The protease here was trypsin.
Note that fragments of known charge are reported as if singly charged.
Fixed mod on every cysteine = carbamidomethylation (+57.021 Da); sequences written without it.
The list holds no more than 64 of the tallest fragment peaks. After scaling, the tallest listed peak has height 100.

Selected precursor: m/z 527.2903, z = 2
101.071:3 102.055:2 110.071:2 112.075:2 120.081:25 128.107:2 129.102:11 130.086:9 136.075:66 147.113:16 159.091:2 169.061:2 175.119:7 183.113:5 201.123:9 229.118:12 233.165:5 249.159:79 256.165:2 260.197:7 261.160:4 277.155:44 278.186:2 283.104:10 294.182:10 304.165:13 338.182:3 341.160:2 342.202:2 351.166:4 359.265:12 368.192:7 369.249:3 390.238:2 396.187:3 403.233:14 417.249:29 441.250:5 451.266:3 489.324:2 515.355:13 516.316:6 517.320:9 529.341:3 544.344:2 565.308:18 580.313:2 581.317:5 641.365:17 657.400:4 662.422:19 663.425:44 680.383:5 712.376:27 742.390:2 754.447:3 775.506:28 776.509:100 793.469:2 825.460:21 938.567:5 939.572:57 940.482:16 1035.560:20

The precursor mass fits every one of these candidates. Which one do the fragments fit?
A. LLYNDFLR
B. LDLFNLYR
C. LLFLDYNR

B fits best. How many b and y ions does each candidate match? 3 for A, 9 for B and 2 for C.

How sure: 99%
Annotation: [(120.081, "Imm-F"), (136.075, "Imm-Y"), (175.119, "y1"), (201.123, "a2"), (229.118, "b2"), (338.182, "y2"), (342.202, "b3"), (451.266, "y3"), (565.308, "y4"), (712.376, "y5"), (825.460, "y6"), (940.482, "y7")]